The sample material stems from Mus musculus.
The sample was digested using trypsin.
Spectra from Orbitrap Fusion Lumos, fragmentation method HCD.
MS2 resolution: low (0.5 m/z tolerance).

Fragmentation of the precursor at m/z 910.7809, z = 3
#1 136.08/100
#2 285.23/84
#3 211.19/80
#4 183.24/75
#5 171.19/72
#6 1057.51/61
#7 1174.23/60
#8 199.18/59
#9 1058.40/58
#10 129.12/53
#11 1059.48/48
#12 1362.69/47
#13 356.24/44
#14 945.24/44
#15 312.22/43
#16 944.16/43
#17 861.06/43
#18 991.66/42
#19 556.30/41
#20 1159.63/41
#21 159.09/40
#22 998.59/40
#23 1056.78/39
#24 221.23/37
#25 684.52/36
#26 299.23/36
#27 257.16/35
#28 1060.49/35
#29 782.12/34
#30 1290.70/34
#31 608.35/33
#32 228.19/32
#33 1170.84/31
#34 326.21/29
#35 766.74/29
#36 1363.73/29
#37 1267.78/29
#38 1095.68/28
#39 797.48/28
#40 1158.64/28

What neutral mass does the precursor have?
2729.321 Da. Working: subtract the proton mass 1.00728 from the m/z, then multiply by 3.

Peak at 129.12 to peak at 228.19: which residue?
The gap amounts to 99.07; the matching residue is valine (V) at residue mass 99.07.

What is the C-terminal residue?
It is lysine (K).

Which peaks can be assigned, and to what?
y6 (608.35); y10 (1059.48); y11 (1158.64); y13 (1362.69); y15^2 (782.12); y17^2 (861.06); y19^2 (991.66); y20^2 (1056.78); y22^2 (1174.23); b2 (129.12); b3 (228.19); b4 (285.23); y10 13C (1060.49); y13 13C (1363.73)

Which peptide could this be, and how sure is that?
1) GAVGVSFMFNGTSLGFVNSHLTSGSEK, probability 99%